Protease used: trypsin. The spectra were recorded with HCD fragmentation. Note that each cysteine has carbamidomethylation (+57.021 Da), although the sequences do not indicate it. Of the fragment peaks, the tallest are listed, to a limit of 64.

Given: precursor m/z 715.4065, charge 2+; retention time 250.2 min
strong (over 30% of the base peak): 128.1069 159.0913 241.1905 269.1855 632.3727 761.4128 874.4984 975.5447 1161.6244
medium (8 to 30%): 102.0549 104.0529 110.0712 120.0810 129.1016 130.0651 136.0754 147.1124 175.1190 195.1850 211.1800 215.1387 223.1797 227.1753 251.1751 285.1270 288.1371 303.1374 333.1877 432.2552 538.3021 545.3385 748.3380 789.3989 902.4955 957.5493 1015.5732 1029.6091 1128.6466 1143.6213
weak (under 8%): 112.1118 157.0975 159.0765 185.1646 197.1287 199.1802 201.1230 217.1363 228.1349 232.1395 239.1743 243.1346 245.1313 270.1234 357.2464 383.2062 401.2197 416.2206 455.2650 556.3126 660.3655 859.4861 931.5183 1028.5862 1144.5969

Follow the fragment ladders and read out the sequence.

Given a precursor m/z of 715.4065 and a charge of 2+, the neutral mass equals 1428.798 Da.

From the C-terminus, the y series, with water plus one proton (19.018) as its origin:
y1 175.1190: +156.1012 = R
y2 232.1395: +57.0205 = G
y3 333.1877: +101.0482 = T
y4 432.2552: +99.0675 = V
y5 545.3385: +113.0833 = L/I
y6 632.3727: +87.0342 = S
y7 761.4128: +129.0401 = E
y8 874.4984: +113.0856 = L/I
y9 975.5447: +101.0463 = T
y10 1161.6244: +186.0797 = W
From the end of the y ladder to the whole peptide (MH+): 268.18 = a gap that this step does not resolve

b ladder as read from the N-terminus, with a proton (1.007) as the base:
b ion 269.1855: +268.1782 = a gap that this step does not resolve
b ion 455.2650: +186.0795 = W
b ion 556.3126: +101.0476 = T

Putting the steps together: <gap 268.1782>WTLESLVTGR. This is not a full sequence. Each L may be isoleucine.

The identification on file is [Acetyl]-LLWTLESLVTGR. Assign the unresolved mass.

- [Acetyl]-LL: calculated 268.179, observed 268.1782
The peptide's calculated mass is 1428.798 Da.

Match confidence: 99%
Annotated peaks: {"E immonium": 102.0549, "a1+": 128.1069, "int. TG": 159.0765, "W immonium": 159.0913, "y1+": 175.1190, "int. TL-H2O": 197.1287, "int. SL": 201.1230, "int. TL": 215.1387, "y2+": 232.1395, "a2+": 241.1905, "int. LE": 243.1346, "b2-H2O+": 251.1751, "b2+": 269.1855, "y3+": 333.1877, "int. LWT-H2O": 383.2062, "int. LWT": 401.2197, "y4+": 432.2552, "b3+": 455.2650, "b4-H2O+": 538.3021, "y5+": 545.3385, "b4+": 556.3126, "y6+": 632.3727, "y7+": 761.4128, "y8+": 874.4984, "y9+": 975.5447, "y10-H2O+": 1143.6213, "y10-NH3+": 1144.5969, "y10+": 1161.6244}